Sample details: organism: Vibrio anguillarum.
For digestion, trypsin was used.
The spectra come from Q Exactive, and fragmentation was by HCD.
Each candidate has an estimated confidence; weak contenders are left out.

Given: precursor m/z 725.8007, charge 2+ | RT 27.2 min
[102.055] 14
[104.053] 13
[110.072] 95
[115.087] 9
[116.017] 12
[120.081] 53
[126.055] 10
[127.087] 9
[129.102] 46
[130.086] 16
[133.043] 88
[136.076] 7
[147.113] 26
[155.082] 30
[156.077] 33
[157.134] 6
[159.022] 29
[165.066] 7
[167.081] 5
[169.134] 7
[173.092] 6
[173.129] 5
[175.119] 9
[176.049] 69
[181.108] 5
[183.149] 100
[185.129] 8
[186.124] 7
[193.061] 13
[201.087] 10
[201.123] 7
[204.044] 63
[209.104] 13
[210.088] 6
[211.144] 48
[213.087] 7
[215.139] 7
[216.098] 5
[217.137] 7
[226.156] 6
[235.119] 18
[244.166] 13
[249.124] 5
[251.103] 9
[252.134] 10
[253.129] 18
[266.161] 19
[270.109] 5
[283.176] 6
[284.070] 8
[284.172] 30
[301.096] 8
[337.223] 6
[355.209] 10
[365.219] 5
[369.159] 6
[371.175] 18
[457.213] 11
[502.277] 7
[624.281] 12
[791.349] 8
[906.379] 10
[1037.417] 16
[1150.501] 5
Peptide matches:
1) [+43.0058]-C[+57.0215]PLMDC[+57.0215]EFAHK, probability 90%
Molecular formula: C60H91N17O19S3; Share of listed intensity explained: 52%; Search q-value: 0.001; Observed mass: 1449.587 Da; Residues the ladder does not order: C6-E7
Ion assignments: 147.113: y1, 284.172: y2, 355.209: y3, 502.277: y4, 791.349: y6, 906.379: y7, 1037.417: y8, 1150.501: y9, 624.281: y10²⁺, 204.044: b1, 301.096: b2, 129.102: y1-H2O, 130.086: y1-NH3, 266.161: y2-H2O, 176.049: a1, 457.213: int PLMD, 102.055: imm E, 104.053: imm M, 110.072: imm H, 120.081: imm F, 133.043: imm C(cam)